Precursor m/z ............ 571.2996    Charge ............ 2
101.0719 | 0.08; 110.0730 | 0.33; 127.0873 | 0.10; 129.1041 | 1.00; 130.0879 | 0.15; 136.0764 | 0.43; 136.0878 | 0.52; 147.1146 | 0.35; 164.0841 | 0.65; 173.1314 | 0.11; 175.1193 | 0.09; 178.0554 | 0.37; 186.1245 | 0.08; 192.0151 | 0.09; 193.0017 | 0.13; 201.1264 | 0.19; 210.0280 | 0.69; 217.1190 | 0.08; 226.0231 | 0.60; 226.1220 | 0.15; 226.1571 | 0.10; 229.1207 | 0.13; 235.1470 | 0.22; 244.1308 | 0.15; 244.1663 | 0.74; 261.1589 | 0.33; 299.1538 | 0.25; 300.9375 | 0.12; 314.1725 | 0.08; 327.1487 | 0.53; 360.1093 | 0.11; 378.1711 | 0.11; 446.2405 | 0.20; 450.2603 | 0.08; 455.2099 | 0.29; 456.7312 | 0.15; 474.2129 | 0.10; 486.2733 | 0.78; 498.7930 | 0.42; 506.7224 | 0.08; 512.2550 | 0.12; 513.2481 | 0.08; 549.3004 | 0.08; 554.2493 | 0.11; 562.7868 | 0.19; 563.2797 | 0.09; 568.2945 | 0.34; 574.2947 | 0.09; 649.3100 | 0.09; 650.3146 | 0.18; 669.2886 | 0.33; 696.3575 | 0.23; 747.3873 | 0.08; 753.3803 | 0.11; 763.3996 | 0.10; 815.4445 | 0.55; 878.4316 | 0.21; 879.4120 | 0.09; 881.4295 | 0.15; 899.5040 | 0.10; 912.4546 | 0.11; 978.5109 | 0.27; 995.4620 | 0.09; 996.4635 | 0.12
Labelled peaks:
101.0719 → Q immonium
110.0730 → H immonium
129.1041 → y1-H2O
130.0879 → y1-NH3
136.0764 → Y immonium
136.0878 → a1
147.1146 → y1
164.0841 → b1
244.1308 → y2-NH3
261.1589 → y2
299.1538 → a2
327.1487 → b2
446.2405 → y4
455.2099 → b4
562.7868 → precursor-NH3(2+)
568.2945 → b5
574.2947 → y5
696.3575 → b6
753.3803 → b7
815.4445 → y8
881.4295 → b8
978.5109 → y9
Proposed peptides:
- (+26)-HYGALQGQNK (prob. 70%)
Observed mass: 1140.585 Da

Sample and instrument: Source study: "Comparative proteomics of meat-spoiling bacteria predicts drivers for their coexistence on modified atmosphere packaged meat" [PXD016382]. Five meat-spoiling bacteria (Brochothrix thermosphacta and four lactic acid bacteria of the genera Carnobacterium and Leuconostoc) were grown in a meat simulation medium under constant aeration with air, 100% N2, 30% CO2/70% O2 or 30% CO2/70% N2. The study asks how oxygen and carbon dioxide reshape each species' proteome, using label-free quantitative proteomics of exponential-phase cells from triplicate cultures. Sample details: material: bacterial cells; medium: meat simulation medium; time: exponential growth phase. The peptides come from proteins digested with trypsin. For these measurements the instrument was Q Exactive HF-X and fragmentation was done by HCD.